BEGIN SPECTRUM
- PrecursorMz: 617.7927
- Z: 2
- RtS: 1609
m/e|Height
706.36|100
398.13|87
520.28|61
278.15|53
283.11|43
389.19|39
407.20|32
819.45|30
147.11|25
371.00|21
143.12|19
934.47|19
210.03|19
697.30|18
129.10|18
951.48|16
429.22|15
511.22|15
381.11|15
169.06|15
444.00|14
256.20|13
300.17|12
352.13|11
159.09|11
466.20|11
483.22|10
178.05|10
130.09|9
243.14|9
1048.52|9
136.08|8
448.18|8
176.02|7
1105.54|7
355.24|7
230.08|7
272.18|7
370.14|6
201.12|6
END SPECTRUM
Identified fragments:
m/z 129.10: y1-H2O
m/z 130.09: y1-NH3
m/z 147.11: y1
m/z 159.09: W immonium
m/z 169.06: b2-H2O
m/z 230.08: int(ND)
m/z 243.14: int(LE)
m/z 272.18: int(LW-CO)
m/z 278.15: y2
m/z 283.11: b3-H2O
m/z 300.17: int(LW)
m/z 389.19: y3-H2O
m/z 398.13: b4-H2O
m/z 407.20: y3
m/z 429.22: int(WLE)
m/z 511.22: b5-H2O
m/z 520.28: y4
m/z 697.30: b6-H2O
m/z 706.36: y5
m/z 819.45: y6
m/z 934.47: y7
m/z 1048.52: y8
m/z 1105.54: y9
Interpretation: EGNDLWLEMK
Match confidence: firm, 99%
Runners-up: none
Modifications: none
Intensity explained: 76%
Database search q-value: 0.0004
Protein match: ATP synthase subunit beta (atpD, Q1Q3H0)
Observed mass: 1233.571 Da
Residues the ladder does not order: none

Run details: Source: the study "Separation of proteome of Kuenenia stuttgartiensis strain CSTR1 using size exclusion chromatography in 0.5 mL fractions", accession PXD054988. Source species: Candidatus Kuenenia stuttgartensis. Experimental condition: run type: fraction series; strain: CSTR1; material: cell extract; extract: size exclusion fraction F4 (0.5 mL); fraction: F4. Proteins were digested with trypsin. Spectra were acquired by HCD fragmentation; the instrument was Orbitrap Fusion.